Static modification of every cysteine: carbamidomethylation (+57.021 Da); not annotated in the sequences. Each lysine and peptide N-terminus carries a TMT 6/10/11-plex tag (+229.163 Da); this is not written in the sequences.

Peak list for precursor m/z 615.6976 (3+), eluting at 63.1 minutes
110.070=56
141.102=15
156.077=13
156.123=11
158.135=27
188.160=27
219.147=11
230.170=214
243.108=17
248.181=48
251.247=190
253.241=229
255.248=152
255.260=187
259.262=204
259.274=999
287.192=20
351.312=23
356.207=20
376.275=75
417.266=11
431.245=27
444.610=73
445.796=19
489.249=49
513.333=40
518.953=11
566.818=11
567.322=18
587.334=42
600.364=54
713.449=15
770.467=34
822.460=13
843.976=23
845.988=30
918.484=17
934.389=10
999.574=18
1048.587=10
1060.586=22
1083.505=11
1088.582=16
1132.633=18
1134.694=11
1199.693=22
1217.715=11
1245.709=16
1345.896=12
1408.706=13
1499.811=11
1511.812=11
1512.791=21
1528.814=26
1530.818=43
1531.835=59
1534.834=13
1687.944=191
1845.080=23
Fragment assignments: 376.275 y1 +K, 513.333 y2 +H, 600.364 y3 +S, 713.449 y4 +L, 770.467 y5 +G, 999.574 y7 +TQ, 287.192 b1 +G, 489.249 b3 +SN(deam), 1132.633 b7, 566.818 b7++, 1245.709 b8 +L, 1217.715 a8, 1845.080 p, 110.070 imm. H, 230.170 cleaved tag
Peptide: GSN(deam)KTQGLSHK
Match probability: 90%
Lower-ranked matches: none
Mods: deamidation on N3; Elemental formula: C71[13C]12H140N19[15N]3O24; Monoisotopic mass: 1844.0724 Da; Bonds covered: 8 of 10; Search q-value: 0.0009; Source protein: Peptidase M12A domain-containing protein (MGAL_10B069747, A0A8B6DRB2); Residues: 214-224; Taxon: Mytilus galloprovincialis; Neutral mass: 1844.071 Da; Order taken from the database: S2-N3, T5-Q6

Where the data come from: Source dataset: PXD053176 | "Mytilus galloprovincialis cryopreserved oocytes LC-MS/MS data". organism=Mytilus galloprovincialis. Experimental condition: material: oocytes; multiplexed conditions: seawater control, DMSO 1.5 M, ethylene glycol 1.5 M, each cryoprotectant with flash freezing or monitored slow freezing; fraction: 5. Protease: trypsin. Instrument: LTQ Orbitrap Elite.